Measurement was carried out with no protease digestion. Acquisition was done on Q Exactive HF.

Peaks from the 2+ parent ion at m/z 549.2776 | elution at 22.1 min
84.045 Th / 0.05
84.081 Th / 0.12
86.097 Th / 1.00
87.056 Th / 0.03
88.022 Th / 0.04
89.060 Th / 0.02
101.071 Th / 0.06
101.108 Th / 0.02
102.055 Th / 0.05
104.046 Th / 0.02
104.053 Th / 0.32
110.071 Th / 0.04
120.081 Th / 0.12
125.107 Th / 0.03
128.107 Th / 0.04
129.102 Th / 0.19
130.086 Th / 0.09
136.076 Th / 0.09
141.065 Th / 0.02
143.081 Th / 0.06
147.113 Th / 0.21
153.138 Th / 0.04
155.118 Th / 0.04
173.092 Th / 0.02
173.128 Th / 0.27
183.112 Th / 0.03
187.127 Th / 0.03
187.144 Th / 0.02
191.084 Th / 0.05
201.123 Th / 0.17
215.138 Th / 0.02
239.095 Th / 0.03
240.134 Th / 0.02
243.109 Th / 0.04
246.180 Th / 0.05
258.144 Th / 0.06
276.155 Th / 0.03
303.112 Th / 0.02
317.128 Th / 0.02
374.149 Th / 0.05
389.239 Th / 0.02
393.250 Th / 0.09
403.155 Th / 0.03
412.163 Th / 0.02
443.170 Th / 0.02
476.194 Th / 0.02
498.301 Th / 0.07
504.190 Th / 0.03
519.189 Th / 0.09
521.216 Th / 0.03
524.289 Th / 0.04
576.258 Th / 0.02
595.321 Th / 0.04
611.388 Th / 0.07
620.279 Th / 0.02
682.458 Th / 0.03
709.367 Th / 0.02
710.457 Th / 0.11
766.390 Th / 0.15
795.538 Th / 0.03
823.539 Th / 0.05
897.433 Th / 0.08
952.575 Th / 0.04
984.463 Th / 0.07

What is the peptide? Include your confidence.
LSMGNAMFVK
ID confidence: 99%

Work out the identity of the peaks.
mz,ion
86.097,immonium L/I
104.053,immonium M
173.128,a2
147.113,y1
129.102,y1-H2O
201.123,b2
766.390,y7
120.081,immonium F
84.081,immonium K-NH3
130.086,y1-NH3
393.250,y3
897.433,y8
984.463,y9
246.180,y2
374.149,internal MGNA
243.109,internal GNA
524.289,y4
595.321,y5
183.112,b2-H2O
87.056,immonium N
709.367,y6
101.108,immonium K
317.128,internal NAM
303.112,internal MGN

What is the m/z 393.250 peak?
Ion: y3. m/z: 393.250. Corresponds to the last 3 residues (FVK), charge 1+.